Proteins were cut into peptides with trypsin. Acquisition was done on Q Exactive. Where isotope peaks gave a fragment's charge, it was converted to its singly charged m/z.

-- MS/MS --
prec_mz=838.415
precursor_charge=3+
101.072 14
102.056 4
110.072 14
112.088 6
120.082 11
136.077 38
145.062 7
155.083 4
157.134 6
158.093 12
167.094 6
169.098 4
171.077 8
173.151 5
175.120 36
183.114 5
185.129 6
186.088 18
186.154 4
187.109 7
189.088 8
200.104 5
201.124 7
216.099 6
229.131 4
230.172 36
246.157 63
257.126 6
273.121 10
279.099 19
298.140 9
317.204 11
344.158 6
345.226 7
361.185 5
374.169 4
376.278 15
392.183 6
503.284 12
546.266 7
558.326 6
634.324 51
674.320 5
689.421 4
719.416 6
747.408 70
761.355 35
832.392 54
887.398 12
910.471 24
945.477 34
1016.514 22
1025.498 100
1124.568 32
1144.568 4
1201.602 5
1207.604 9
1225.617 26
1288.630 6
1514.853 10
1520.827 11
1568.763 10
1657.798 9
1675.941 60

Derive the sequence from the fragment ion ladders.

From precursor m/z 838.415 and charge 3+, the neutral mass comes to 2512.223 Da.

y series, C-terminal end first, starting from the mass of water plus a proton (19.018):
y1 175.120: +156.102 = R
y2 246.157: +71.037 = A
y3 361.185: +115.028 = D
y5 546.266: +185.081 = possibly A + N, or G + Q (order not shown)
y6 674.320: +128.054 = Q
y7 761.355: +87.035 = S
y8 832.392: +71.037 = A
y9 945.477: +113.085 = L/I
y10 1016.514: +71.037 = A
y11 1144.568: +128.054 = Q
y12 1201.602: +57.034 = G
y13 1288.630: +87.028 = S
Interval from the last y ion to the full peptide (MH+): 1224.60 = a gap, left open

b ladder, starting at 1.007 for a proton, read from the N-terminus:
b1 317.204: +316.197 = S with the terminal +229.16
b2 503.284: +186.080 = W
b3 634.324: +131.040 = M
b4 747.408: +113.084 = L/I
b5 910.471: +163.063 = Y
b6 1025.498: +115.027 = D
b7 1124.568: +99.070 = V
b8 1225.617: +101.049 = T
b ion 1568.763: +343.146 = a gap, left open

Together the steps give [TMT6plex]-SWMLYDVTSGQALASQ{185.081}DAR, with each open stretch written as its mass. Each L may be isoleucine.

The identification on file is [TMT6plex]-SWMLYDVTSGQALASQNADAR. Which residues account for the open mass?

185.081 = NA (calculated 185.080)
Calculated mass 2512.222 Da; observed 2512.223 Da.

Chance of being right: 99%
Marked peaks: {"y1+": 175.120, "y2+": 246.157, "y3+": 361.185, "y5+": 546.266, "y6+": 674.320, "y7+": 761.355, "y8+": 832.392, "y9+": 945.477, "y10+": 1016.514, "y11+": 1144.568, "y12+": 1201.602, "y13+": 1288.630, "b1+": 317.204, "b2+": 503.284, "b3+": 634.324, "b4+": 747.408, "b5+": 910.471, "b6+": 1025.498, "b7+": 1124.568, "b8+": 1225.617, "b12+": 1568.763, "y1-NH3+": 158.093, "y2-NH3+": 229.131, "y3-NH3+": 344.158, "b8-H2O+": 1207.604, "a4+": 719.416, "int SG": 145.062, "int AL-CO": 157.134, "int TS-H2O": 171.077, "int VT-H2O": 183.114, "int AL": 185.129, "int GQ": 186.088, "int TS": 189.088, "int QA": 200.104, "int VT": 201.124, "int SQ": 216.099, "int GQA": 257.126, "int SGQ": 273.121, "int YD": 279.099, "int TSGQ": 374.169, "int LYD": 392.183, "imm(Q)": 101.072, "imm(R-NH3)": 112.088, "imm(Y)": 136.077, "tag ion": 230.172}